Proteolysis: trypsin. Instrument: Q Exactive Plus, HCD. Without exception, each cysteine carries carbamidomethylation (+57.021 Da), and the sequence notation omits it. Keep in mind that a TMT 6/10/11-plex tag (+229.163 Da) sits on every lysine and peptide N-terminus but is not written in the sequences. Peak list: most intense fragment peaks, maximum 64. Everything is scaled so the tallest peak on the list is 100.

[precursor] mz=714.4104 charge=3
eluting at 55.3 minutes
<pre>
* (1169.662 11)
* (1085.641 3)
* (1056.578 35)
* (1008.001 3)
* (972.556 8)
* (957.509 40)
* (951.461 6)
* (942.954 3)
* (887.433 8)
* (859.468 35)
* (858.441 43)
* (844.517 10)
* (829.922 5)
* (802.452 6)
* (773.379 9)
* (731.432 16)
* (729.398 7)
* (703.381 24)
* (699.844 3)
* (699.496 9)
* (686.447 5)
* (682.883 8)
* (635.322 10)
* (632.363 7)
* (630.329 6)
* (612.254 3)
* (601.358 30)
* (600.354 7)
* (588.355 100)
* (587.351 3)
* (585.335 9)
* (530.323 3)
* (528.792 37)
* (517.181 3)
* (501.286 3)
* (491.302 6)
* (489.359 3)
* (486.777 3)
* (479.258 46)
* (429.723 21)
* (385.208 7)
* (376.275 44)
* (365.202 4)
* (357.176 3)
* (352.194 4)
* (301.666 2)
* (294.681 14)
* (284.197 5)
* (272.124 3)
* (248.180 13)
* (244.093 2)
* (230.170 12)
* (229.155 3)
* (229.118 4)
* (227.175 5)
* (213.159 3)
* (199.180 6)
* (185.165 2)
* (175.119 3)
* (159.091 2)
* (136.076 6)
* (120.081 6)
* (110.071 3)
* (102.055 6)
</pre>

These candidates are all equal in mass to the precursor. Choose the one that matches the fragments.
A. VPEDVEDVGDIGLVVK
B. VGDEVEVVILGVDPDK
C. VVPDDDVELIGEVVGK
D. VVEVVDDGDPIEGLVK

VGDEVEVVILGVDPDK, choice B. b and y ions matched: 1 for A, 18 for B, 1 for C and 1 for D.

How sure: 99%
Fragment matches:
- imm. E, 102.055
- int. VI-CO, 185.165
- int. IL-CO, 199.180
- int. VI, 213.159
- int. IL, 227.175
- int. EV, 229.118
- whole tag, 230.170
- int. GVD, 272.124
- int. ILG, 284.197
- y3 2+, 294.681
- y4 2+, 352.194
- y1, 376.275
- int. LGVD, 385.208
- y7 2+, 486.777
- y2, 491.302
- b3, 501.286
- y3, 588.355
- b4, 630.329
- y4, 703.381
- b5, 729.398
- y5, 802.452
- b6, 858.441
- y6, 859.468
- b7, 957.509
- y7, 972.556
- b8, 1056.578
- y8, 1085.641
- b9, 1169.662